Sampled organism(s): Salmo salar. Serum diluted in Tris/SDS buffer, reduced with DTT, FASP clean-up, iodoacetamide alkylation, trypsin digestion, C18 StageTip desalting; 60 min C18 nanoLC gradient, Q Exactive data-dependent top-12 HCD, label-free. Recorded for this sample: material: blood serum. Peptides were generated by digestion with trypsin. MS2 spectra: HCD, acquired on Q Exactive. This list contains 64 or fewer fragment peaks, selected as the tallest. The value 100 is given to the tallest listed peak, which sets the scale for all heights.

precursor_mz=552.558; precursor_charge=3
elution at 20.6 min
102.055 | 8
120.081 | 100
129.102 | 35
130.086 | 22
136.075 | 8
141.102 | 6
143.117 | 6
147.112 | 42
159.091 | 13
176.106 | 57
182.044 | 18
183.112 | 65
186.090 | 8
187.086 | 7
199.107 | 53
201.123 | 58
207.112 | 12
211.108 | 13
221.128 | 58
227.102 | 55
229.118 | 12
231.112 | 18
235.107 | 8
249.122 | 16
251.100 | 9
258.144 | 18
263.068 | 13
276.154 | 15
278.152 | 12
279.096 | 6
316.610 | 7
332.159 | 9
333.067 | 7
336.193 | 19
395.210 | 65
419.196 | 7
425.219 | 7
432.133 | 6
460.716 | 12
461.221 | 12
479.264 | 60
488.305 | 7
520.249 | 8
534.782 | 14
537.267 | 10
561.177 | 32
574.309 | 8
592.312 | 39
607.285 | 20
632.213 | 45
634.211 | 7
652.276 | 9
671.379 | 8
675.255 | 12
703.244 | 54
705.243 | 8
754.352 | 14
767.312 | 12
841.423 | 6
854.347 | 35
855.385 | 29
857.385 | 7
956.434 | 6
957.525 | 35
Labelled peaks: 147.112 y1 | 276.154 y2 | 537.267 y4 | 767.312 y6 | 854.347 y7 | 561.177 b5 | 632.213 b6 | 703.244 b7 | 129.102 y1-H2O | 130.086 y1-NH3 | 258.144 y2-H2O | 432.133 b4-H2O | 675.255 a7 | 102.055 Imm-E | 120.081 Imm-F
Proposed peptides:
  M(ox)C(cam)AAE(-h2o)AAVSDDNFEK (80%)